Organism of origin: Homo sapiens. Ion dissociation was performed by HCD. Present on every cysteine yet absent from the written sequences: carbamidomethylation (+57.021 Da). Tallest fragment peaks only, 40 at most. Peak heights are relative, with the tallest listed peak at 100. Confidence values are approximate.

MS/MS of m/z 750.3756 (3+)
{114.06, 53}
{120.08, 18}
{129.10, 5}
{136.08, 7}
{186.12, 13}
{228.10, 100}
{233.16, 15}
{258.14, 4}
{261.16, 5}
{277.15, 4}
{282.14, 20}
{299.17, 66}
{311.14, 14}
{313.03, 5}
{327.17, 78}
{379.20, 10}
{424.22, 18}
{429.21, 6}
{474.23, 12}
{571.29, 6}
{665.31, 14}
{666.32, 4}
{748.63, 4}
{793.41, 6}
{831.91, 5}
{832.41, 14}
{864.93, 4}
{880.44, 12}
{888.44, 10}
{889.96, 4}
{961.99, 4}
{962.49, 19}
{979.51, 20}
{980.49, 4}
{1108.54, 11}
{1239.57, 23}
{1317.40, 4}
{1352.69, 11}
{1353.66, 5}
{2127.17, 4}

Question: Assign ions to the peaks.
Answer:
m/z 665.31: y6
m/z 793.41: y7 +K
m/z 880.44: y8 +S
m/z 979.51: y9 +V
m/z 1108.54: y10 +E
m/z 1239.57: y11 +M
m/z 1352.69: y12 +I
m/z 831.91: y14++ +YF
m/z 888.44: y15++ +I
m/z 961.99: y16++ +F
m/z 114.06: b1 +[Acetyl]-A
m/z 228.10: b2 +N
m/z 327.17: b3 +V
m/z 474.23: b4 +F
m/z 129.10: y1-H2O
m/z 258.14: y2-H2O
m/z 962.49: y9-NH3
m/z 299.17: a3
m/z 233.16: internal FI-CO
m/z 261.16: internal FI
m/z 277.15: internal IY
m/z 311.14: internal YF
m/z 424.22: internal FIY
m/z 571.29: internal FIYF
m/z 120.08: imm(F)
m/z 136.08: imm(Y)

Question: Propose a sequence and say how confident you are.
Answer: [Acetyl]-ANVFIYFIMEVSKSSSQEK 99%

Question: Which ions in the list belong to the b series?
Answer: b1, b2, b3 and b4.